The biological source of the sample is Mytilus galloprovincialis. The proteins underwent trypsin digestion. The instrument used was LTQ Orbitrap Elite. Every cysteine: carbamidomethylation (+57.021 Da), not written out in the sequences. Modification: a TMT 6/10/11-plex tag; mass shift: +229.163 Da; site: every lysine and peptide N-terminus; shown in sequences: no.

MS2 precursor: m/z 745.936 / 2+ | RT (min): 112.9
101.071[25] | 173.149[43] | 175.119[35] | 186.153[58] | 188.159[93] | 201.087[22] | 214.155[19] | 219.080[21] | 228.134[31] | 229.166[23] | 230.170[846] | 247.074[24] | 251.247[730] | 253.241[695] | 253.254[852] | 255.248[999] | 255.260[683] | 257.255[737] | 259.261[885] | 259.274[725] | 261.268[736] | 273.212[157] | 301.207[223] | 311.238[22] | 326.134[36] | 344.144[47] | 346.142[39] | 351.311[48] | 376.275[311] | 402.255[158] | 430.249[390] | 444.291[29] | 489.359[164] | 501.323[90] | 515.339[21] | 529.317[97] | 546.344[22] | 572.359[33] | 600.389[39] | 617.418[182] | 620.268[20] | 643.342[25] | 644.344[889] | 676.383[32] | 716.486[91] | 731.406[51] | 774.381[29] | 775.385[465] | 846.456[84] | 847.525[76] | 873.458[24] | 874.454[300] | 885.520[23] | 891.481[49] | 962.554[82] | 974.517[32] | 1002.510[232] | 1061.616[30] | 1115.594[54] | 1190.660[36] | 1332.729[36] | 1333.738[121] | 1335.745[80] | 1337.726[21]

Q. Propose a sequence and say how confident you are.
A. {"AEVDMVQIK": "very high, 99%"}

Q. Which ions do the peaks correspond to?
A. 376.275: y1 +K | 489.359: y2 +I | 617.418: y3 +Q | 716.486: y4 +V | 847.525: y5 +M | 962.554: y6 +D | 1061.616: y7 +V | 1190.660: y8 +E | 301.207: b1 +A | 430.249: b2 +E | 529.317: b3 +V | 644.344: b4 +D | 775.385: b5 +M | 874.454: b6 +V | 1002.510: b7 +Q | 1115.594: b8 +I | 600.389: y3-NH3 | 273.212: a1 | 402.255: a2 | 501.323: a3 | 846.456: a6 | 974.517: a7 | 326.134: internal EVD-H2O | 344.144: internal EVD | 346.142: internal VDM | 101.071: imm. Q | 230.170: cleaved tag